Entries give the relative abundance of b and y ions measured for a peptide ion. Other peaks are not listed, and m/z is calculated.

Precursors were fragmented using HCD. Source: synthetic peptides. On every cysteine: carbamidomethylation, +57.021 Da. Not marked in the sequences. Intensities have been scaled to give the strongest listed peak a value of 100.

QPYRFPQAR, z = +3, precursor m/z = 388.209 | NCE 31
471.267 = 100 = y4;
469.254 = 81 = y7^2;
175.119 = 69 = y1;
387.722 = 45 = y6^2;
374.215 = 45 = y3;
517.780 = 38 = y8^2;
246.156 = 32 = y2;
618.336 = 23 = y5;
236.137 = 19 = y4^2;
494.754 = 13 = b8^2;
226.119 = 12 = b2;
692.352 = 2 = b5

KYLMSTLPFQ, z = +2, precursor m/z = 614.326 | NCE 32
391.198 = 100 = y3;
147.076 = 99 = y1;
837.454 = 67 = b7;
294.145 = 44 = y2;
724.370 = 16 = b6;
1081.575 = 14 = b9;
536.290 = 12 = b4;
504.282 = 9 = y4;
405.250 = 8 = b3;
934.507 = 5 = b8;
623.322 = 4 = b5

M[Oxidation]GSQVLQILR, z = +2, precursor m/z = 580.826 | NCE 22
642.430 = 100 = y5;
529.346 = 61 = y4;
205.064 = 51 = b2;
519.223 = 48 = b5;
741.498 = 44 = y6;
869.557 = 44 = y7;
288.203 = 37 = y2;
401.287 = 37 = y3;
175.119 = 35 = y1;
632.307 = 24 = b6;
292.096 = 22 = b3;
420.155 = 19 = b4;
956.589 = 17 = y8;
873.450 = 16 = b8;
760.366 = 15 = b7;
986.534 = 13 = b9;
1013.610 = 9 = y9;
478.798 = 5 = y8^2;
435.282 = 3 = y7^2

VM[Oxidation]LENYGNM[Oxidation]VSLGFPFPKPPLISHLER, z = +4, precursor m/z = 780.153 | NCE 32
531.309 = 100 = y9^2;
1061.610 = 80 = y9;
968.046 = 77 = y17^2;
867.988 = 67 = y15^2;
765.943 = 67 = y13^2;
247.111 = 59 = b2;
643.883 = 52 = y11^2;
175.119 = 36 = y1;
1286.758 = 30 = y11;
924.530 = 28 = y16^2;
1017.580 = 25 = y18^2;
964.557 = 21 = y8;
839.477 = 18 = y14^2;
603.281 = 16 = b5;
717.417 = 16 = y12^2;
510.965 = 16 = y13^3;
641.337 = 16 = y5;
360.195 = 16 = b3;
489.238 = 15 = b4;
937.408 = 15 = b8;
1530.879 = 10 = y13;
554.305 = 6 = y4;
482.782 = 6 = y8^2;
417.246 = 5 = y3

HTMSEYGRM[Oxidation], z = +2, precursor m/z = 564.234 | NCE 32
239.114 = 100 = b2;
990.402 = 63 = y8;
889.354 = 61 = y7;
758.314 = 30 = y6;
481.711 = 22 = b8^2;
542.239 = 17 = y4;
166.053 = 15 = y1;
671.282 = 7 = y5;
379.176 = 6 = y3;
586.229 = 5 = b5;
370.154 = 4 = b3;
457.186 = 3 = b4

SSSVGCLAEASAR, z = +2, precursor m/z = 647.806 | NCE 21
934.441 = 100 = y9;
604.305 = 41 = y6;
560.774 = 40 = y11^2;
877.420 = 23 = y8;
717.389 = 23 = y7;
533.268 = 22 = y5;
333.188 = 18 = y3;
361.172 = 17 = b4;
404.225 = 17 = y4;
517.258 = 12 = y10^2;
262.103 = 11 = b3;
1033.510 = 10 = y10;
691.308 = 8 = b7;
246.156 = 7 = y2;
418.193 = 6 = b5;
578.224 = 6 = b6;
1120.542 = 5 = y11;
762.345 = 5 = b8;
175.071 = 5 = b2;
891.388 = 5 = b9;
962.425 = 4 = b10;
175.119 = 4 = y1;
467.724 = 3 = y9^2;
1049.457 = 2 = b11;
439.213 = 2 = y8^2

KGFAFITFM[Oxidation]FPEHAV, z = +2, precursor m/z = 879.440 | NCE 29
785.382 = 100 = b13^2;
552.278 = 69 = y5;
820.900 = 64 = b14^2;
326.182 = 53 = y3;
664.382 = 50 = b6;
1094.498 = 47 = y9;
551.298 = 46 = b5;
1207.582 = 33 = y10;
404.229 = 33 = b4;
699.346 = 29 = y6;
1206.602 = 26 = b10;
333.192 = 19 = b3;
993.450 = 18 = y8;
765.429 = 16 = b7;
912.498 = 14 = b8;
846.381 = 13 = y7;
1354.650 = 13 = y11;
1432.697 = 12 = b12;
1059.533 = 11 = b9;
186.124 = 6 = b2;
530.270 = 6 = b9^2;
455.225 = 6 = y4;
1425.687 = 5 = y12;
189.123 = 4 = y2;
603.804 = 3 = b10^2;
652.331 = 3 = b11^2;
118.086 = 3 = y1;
815.392 = 3 = y14^2

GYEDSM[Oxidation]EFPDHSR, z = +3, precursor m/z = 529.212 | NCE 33
611.290 = 100 = y5;
399.210 = 29 = y3;
758.358 = 27 = y6;
221.092 = 22 = b2;
887.401 = 16 = y7;
561.238 = 12 = y9^2;
306.148 = 11 = y5^2;
618.751 = 10 = y10^2;
262.151 = 9 = y2;
514.237 = 8 = y4;
683.272 = 8 = y11^2;
517.722 = 7 = y8^2;
379.683 = 7 = y6^2;
175.119 = 6 = y1;
444.204 = 2 = y7^2;
200.109 = 2 = y3^2;
350.135 = 1 = b3;
1034.436 = 1 = y8;
465.162 = 1 = b4;
828.272 = 1 = b7;
1121.468 = 1 = y9

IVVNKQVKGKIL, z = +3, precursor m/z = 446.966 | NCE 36
213.160 = 100 = b2;
558.397 = 75 = y5;
514.335 = 71 = y9^2;
245.186 = 62 = y2;
563.869 = 58 = y10^2;
457.313 = 47 = y8^2;
657.466 = 43 = y6;
132.102 = 42 = y1;
430.302 = 38 = y4;
785.524 = 30 = y7;
547.856 = 25 = b10^2;
913.619 = 25 = y8;
613.403 = 22 = y11^2;
426.271 = 20 = b4;
1027.662 = 18 = y9;
373.281 = 14 = y3;
455.298 = 9 = b8^2;
682.425 = 8 = b6;
554.366 = 4 = b5;
604.398 = 4 = b11^2;
393.266 = 4 = y7^2;
312.228 = 3 = b3;
329.237 = 2 = y6^2;
781.493 = 2 = b7;
483.808 = 1 = b9^2

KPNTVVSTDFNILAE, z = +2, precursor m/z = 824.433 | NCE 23
658.846 = 100 = b12^2;
602.304 = 53 = b11^2;
715.388 = 49 = b13^2;
1316.684 = 35 = b12;
750.906 = 34 = b14^2;
332.182 = 30 = y3;
1203.600 = 24 = b11;
639.382 = 18 = b6;
219.098 = 17 = y2;
706.377 = 11 = y6;
1429.769 = 9 = b13;
148.060 = 9 = y1;
540.314 = 9 = b5;
1089.557 = 6 = b10;
942.489 = 5 = b9;
445.266 = 4 = y4;
726.414 = 4 = b7;
545.282 = 4 = b10^2;
827.462 = 4 = b8;
1009.484 = 3 = y9;
559.309 = 3 = y5;
226.155 = 2 = b2;
1108.552 = 2 = y10;
441.246 = 2 = b4;
471.748 = 1 = b9^2;
922.452 = 1 = y8

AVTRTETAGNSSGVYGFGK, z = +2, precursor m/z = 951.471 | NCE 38
204.134 = 100 = y2;
408.224 = 73 = y4;
1232.587 = 53 = b13;
571.287 = 44 = y5;
351.203 = 42 = y3;
887.458 = 25 = b9;
147.113 = 24 = y1;
1001.501 = 21 = b10;
1331.655 = 20 = b14;
830.437 = 17 = b8;
658.352 = 17 = b6;
759.400 = 14 = b7;
1551.740 = 13 = b16;
727.377 = 12 = y7;
544.770 = 6 = b11^2;
1088.533 = 6 = b11;
572.275 = 5 = y12^2;
1175.565 = 5 = b12;
171.113 = 5 = b2;
1072.506 = 4 = y11;
1494.718 = 4 = b15